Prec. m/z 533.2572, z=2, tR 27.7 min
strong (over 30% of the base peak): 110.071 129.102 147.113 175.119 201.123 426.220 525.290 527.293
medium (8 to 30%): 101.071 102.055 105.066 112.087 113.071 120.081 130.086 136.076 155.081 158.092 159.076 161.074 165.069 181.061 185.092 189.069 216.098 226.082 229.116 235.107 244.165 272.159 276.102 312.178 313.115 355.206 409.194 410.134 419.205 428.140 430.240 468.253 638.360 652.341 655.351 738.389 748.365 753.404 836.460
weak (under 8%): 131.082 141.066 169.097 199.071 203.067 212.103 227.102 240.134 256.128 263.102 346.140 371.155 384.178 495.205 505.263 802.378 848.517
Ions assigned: imm. Q 101.071, imm. H 110.071, imm. R-NH3 112.087, y1-NH3 158.092, y1 175.119, b2 226.082, y2 312.178, b3 313.115, y3-NH3 409.194, b4-H2O 410.134, y3 426.220, b4 428.140, y4 525.290, y6 753.404
Proposed sequence: [Gln->pyro-Glu]-QNSDLVNHR [99%]
Elemental formula: C43H68N16O16; Monoisotopic mass: 1064.4999 Da; Matched intensity: 29%; Cleavages seen: 7 of 8; Order not fixed by the main ion series: Q1-N2

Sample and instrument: The biological material was derived from Homo sapiens. Conditions of this sample: strain: VCaP; material: prostate cancer cell line. Peptides were generated by digestion with trypsin. Instrument: Q Exactive Plus (fragmentation by HCD).